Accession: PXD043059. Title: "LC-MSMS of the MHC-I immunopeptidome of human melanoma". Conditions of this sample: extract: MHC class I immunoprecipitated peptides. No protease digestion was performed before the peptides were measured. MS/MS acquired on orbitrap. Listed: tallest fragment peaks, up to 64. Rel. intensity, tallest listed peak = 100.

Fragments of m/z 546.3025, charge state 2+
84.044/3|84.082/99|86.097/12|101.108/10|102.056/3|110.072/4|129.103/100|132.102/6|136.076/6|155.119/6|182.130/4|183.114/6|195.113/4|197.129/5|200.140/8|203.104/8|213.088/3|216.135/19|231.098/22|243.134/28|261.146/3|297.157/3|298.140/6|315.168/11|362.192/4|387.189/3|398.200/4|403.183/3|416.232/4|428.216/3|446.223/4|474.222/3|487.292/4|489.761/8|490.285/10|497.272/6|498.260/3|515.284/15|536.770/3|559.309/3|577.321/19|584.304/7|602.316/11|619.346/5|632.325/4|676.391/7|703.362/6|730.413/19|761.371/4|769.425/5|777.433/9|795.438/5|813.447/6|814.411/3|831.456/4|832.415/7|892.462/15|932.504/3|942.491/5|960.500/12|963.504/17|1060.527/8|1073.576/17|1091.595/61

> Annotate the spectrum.
84.044 imm. E-H2O; 84.082 imm. K-NH3; 86.097 imm. L/I; 101.108 a1+; 102.056 imm. E; 132.102 y1+; 182.130 b2-H2O+; 183.114 b2-NH3+; 200.140 b2+; 243.134 y2-H2O+; 261.146 y2+; 297.157 b3-H2O+; 298.140 b3-NH3+; 315.168 b3+; 362.192 y3+; 387.189 internal ADTV; 398.200 b4-H2O+; 403.183 internal DTVS; 416.232 b8++; 446.223 internal SKTE; 487.292 a5+; 490.285 y4+; 497.272 b5-H2O+; 498.260 b5-NH3+; 515.284 b5+; 559.309 y5-H2O+; 577.321 y5+; 584.304 b6-H2O+; 602.316 b6+; 676.391 y6+; 730.413 b7+; 777.433 y7+; 813.447 b8-H2O+; 831.456 b8+; 892.462 y8+; 932.504 a9+; 942.491 b9-H2O+; 960.500 b9+; 963.504 y9+; 1091.595 precursor+

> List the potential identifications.
KADTVSKTEL, probability 0.99